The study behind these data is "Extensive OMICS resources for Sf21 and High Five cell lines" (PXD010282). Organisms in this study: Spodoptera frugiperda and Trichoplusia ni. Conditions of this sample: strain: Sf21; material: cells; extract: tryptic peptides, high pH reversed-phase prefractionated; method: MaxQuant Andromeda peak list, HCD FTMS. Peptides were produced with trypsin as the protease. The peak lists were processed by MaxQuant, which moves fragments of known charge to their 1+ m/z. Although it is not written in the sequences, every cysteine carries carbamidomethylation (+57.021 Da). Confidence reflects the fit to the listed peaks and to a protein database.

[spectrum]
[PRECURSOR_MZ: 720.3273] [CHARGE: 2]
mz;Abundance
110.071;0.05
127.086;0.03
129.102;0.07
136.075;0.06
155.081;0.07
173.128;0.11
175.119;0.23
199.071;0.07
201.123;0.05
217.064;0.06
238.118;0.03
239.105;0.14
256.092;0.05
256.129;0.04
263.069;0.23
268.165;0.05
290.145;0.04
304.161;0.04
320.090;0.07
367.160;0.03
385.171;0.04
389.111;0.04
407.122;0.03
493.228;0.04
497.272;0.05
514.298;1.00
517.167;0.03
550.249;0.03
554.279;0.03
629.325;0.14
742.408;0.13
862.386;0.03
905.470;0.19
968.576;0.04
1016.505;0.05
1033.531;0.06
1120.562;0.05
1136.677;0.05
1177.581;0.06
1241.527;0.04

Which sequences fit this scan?
M(+15.99)DGSQYIDPIER (prob. 99%)

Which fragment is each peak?
514.30 y4, 175.12 y1, 263.07 b2, 905.47 y7, 629.33 y5, 742.41 y6, 320.09 b3, 199.07 b2-CH4SO, 1177.58 y10, 1033.53 y8, 136.08 imm Y, 497.27 y4-NH3, 1120.56 y9, 256.09 b3-CH4SO, 1016.51 y8-NH3, 304.16 y2, 389.11 b4-H2O, 407.12 b4, 517.17 b5-H2O